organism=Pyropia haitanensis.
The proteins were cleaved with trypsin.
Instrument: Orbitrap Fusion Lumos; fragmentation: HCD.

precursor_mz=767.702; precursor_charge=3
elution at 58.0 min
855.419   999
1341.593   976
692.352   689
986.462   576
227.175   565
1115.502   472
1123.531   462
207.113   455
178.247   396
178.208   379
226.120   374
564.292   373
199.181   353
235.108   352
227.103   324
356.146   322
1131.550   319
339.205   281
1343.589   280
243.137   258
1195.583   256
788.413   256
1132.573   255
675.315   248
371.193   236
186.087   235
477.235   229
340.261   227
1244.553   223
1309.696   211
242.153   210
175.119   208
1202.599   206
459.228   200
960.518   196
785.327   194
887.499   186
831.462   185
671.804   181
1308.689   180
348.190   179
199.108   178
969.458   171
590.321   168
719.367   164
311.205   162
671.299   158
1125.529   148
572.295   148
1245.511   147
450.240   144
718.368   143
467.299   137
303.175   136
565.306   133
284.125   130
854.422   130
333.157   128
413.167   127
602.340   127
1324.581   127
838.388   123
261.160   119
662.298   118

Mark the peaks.
175.119 is y1 | 303.175 is y2 | 450.240 is y3 | 564.292 is y4 | 692.352 is y5 | 855.419 is y6 | 986.462 is y7 | 1115.502 is y8 | 1244.553 is y9 | 1341.593 is y10 | 671.299 is y10++ | 235.108 is b2 | 348.190 is b3 | 477.235 is b4 | 590.321 is b5 | 718.368 is b6 | 831.462 is b7 | 960.518 is b8 | 675.315 is y5-NH3 | 838.388 is y6-NH3 | 1324.581 is y10-NH3 | 662.298 is y10-H2O++ | 459.228 is b4-H2O | 207.113 is a2 | 199.108 is internal EP-CO | 227.103 is internal EP | 242.153 is internal LQ | 243.137 is internal LE | 261.160 is internal FL | 356.146 is internal EPE | 371.193 is internal ELQ | 671.804 is y10++ 13C

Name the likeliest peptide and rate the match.
SFLELQLEPEEMYQNFQR
ID confidence: near certain, 99%

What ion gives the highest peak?
The annotation at m/z 855.419 is y6, which stands for the last 6 residues (YQNFQR), charge 1+.